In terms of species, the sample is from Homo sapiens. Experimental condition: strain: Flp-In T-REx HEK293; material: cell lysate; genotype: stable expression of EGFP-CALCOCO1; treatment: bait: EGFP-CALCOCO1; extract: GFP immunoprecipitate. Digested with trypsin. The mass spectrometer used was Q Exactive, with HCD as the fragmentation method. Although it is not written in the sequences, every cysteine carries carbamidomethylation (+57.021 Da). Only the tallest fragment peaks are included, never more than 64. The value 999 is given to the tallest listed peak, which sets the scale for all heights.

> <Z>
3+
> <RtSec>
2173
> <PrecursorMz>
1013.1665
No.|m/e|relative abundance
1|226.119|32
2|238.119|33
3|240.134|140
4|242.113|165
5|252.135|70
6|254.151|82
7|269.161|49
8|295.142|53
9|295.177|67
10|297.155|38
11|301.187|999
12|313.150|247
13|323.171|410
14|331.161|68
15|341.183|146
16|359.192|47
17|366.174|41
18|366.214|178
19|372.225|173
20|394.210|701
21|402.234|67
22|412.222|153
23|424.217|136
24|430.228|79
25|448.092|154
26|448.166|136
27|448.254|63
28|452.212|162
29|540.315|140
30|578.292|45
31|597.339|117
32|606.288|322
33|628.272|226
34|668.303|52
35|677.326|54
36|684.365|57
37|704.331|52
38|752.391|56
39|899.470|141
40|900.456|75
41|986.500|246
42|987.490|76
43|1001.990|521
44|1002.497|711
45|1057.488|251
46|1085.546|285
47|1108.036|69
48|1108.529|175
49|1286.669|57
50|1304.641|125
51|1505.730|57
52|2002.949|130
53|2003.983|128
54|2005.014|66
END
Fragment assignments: {"226.119": "int(APG)", "240.134": "int(PAA)", "242.113": "int(SGP)", "252.135": "int(PGP)", "254.151": "b3-H2O", "297.155": "int(GPAA)", "301.187": "y3", "313.150": "int(SAPG)", "323.171": "int(APGP)", "331.161": "int(TASA)", "341.183": "b4-H2O", "359.192": "b4", "372.225": "y4", "394.210": "int(PGPAA)", "402.234": "a5", "412.222": "b5-H2O", "430.228": "b5", "540.315": "y6", "597.339": "y7", "684.365": "y8", "752.391": "b9", "899.470": "y11", "986.500": "y12", "1057.488": "b12", "1085.546": "y13", "1108.036": "y26(2+)", "1108.529": "y26(2+) 13C", "1304.641": "y31(2+)"}
Shortlist:
#1 VTASAPGPAAPDPPGTGASGATVVSGSASGPAAPGK + a sodium ion in place of a proton (+21.982 Da) (site open) (tentative)
Observed mass: 3036.478 Da